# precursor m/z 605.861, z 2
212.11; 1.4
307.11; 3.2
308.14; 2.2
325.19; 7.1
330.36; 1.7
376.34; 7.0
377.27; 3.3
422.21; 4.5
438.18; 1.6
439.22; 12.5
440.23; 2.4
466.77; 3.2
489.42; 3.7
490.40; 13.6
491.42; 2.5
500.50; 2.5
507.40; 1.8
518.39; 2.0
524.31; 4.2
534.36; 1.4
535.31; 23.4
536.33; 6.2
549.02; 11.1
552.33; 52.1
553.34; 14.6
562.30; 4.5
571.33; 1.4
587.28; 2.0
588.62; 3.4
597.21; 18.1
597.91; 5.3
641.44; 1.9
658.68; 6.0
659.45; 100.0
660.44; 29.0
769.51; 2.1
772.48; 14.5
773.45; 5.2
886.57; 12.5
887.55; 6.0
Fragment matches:
376.34	y1 +K[+229.1629]
562.30	y2 +W
659.45	y3 +P
772.48	y4 +L
886.57	y5 +N
500.50	y6++ +L
549.02	y7++ +P
212.11	b2 +NP
325.19	b3 +L
439.22	b4 +N
552.33	b5 +L
641.44	y3-H2O
307.11	b3-H2O
422.21	b4-NH3
534.36	b5-H2O
535.31	b5-NH3
524.31	a5
440.23	b4 13C
536.33	b5-NH3 13C
553.34	b5 13C
660.44	y3 13C
773.45	y4 13C
887.55	y5 13C
What it could be:
  NPLNLPWK[+229.1629] - firm
PTMs: a TMT 6/10/11-plex tag on K8
Monoisotopic mass: 1209.7073 Da
Bonds covered: 7 of 7
Measured neutral mass: 1209.707 Da

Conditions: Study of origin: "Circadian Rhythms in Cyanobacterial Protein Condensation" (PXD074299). The sample derives from Synechococcus elongatus PCC 7942 = FACHB-805. The sample: strain: PCC 7942; time: dusk; extract: insoluble pellet fraction. Digestion protease: trypsin. These are CID spectra acquired on Orbitrap Fusion Lumos. The fragment scans are low resolution (about ±0.5 m/z).